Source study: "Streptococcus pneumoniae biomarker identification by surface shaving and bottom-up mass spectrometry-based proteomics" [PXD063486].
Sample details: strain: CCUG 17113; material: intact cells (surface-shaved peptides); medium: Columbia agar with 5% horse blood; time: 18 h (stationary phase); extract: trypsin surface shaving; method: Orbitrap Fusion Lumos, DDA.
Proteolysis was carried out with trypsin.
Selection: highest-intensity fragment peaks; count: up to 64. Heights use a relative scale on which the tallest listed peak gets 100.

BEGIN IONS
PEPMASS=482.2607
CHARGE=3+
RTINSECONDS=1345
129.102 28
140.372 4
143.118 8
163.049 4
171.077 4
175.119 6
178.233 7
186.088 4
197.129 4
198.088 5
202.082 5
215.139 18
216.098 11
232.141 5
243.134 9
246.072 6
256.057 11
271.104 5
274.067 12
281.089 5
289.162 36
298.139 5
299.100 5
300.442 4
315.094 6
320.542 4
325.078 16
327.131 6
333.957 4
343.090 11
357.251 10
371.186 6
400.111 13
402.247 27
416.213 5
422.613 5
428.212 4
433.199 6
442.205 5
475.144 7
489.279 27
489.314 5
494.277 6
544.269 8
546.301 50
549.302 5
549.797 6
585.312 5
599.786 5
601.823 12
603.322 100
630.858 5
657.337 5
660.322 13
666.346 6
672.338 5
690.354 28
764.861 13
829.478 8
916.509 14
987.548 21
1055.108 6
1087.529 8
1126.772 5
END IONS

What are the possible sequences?
1. IESQASSQEKPLK (98%)

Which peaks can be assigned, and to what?
- 129.102: y1-H2O
- 987.548: y9
- 215.139: a2
- 916.509: y8
- 601.823: y11 2+
- 357.251: y3
- 243.134: b2
- 829.478: y7
- 549.797: y10-NH3 2+
- 494.277: y9 2+
- 666.346: y12 2+
- 549.302: y10-H2O 2+
- 657.337: y12-H2O 2+

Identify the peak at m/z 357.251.
m/z 357.251 represents y3, namely the last 3 residues (PLK), charge 1+.